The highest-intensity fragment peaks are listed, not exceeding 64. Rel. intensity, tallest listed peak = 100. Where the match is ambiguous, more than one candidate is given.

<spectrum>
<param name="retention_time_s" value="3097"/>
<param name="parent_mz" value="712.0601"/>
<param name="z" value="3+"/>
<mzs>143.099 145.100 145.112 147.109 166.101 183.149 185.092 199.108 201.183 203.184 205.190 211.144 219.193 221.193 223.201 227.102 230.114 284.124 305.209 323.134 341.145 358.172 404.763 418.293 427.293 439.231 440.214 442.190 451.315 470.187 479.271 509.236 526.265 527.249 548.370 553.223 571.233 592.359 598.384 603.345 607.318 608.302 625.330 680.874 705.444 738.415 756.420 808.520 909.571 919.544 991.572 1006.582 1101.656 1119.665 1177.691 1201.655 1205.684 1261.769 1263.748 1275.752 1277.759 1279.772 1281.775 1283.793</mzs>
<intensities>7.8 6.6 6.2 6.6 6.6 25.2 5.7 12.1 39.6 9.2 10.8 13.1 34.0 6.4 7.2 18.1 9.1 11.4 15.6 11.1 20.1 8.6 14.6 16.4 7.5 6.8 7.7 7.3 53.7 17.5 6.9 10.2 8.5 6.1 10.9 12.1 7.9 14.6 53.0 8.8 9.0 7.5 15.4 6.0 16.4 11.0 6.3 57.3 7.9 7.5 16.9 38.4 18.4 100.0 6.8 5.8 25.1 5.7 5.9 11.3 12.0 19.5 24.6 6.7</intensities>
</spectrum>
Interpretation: QTQVSVLPEGGETPLFK[+304.2054], highly likely
Formula: C89[13C]7H156N23[15N]O30; Theoretical neutral mass: 2133.1624 Da; Matched intensity: 34%; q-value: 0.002; Source protein: Gelsolin (GSN, Q3SX14); Species: Bos taurus; Observed mass: 2133.158 Da; Stretches of unproven order: Q1-T2, V4-L7, P8-E12, P14-L15
Assigned peaks: 230.114 = b2, 284.124 = int(PEG), 305.209 = cleaved tag, 341.145 = b3-NH3, 358.172 = b3, 404.763 = y4++, 439.231 = b4-H2O, 440.214 = b4-NH3, 451.315 = y1, 470.187 = int(PEGGE), 526.265 = b5-H2O, 527.249 = b5-NH3, 571.233 = int(PEGGET), 598.384 = y2, 625.330 = b6-H2O, 680.874 = y10-H2O++, 738.415 = b7-H2O, 756.420 = b7, 808.520 = y4, 909.571 = y5

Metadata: Organism(s): Bos taurus. The sample: material: serum; extract: abundant protein depletion (ProteoMiner), tryptic peptides. Proteins were digested with trypsin. Fragment spectra were generated by HCD and measured on LTQ Orbitrap.